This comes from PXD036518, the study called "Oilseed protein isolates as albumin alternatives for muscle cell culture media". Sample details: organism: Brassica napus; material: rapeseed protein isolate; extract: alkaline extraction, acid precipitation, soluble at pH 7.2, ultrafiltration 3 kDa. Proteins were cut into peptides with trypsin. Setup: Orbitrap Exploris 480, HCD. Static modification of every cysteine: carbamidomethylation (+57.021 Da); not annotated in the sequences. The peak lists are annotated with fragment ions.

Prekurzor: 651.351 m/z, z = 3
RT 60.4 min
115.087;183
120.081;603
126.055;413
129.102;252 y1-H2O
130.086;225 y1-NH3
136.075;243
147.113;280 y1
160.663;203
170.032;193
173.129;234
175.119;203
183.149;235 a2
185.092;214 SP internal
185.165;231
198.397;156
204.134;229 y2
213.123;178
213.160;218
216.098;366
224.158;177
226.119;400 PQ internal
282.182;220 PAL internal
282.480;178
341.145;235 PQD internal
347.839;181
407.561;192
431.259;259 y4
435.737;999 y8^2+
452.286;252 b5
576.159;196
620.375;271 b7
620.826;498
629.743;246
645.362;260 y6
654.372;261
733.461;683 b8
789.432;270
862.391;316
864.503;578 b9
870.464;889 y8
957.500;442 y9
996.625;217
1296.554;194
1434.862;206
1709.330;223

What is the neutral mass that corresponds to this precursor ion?
Taking the proton mass 1.00728 off the m/z and then multiplying by 3 gives 1951.031 Da.

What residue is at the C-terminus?
K (lysine).

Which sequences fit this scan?
LPLGAPALMMSPQDVNIGK
Certainty: almost certain
Next best: none close

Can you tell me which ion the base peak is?
That's y8^2+ at m/z 435.737, in other words the last 8 residues (PQDVNIGK), charge 2+.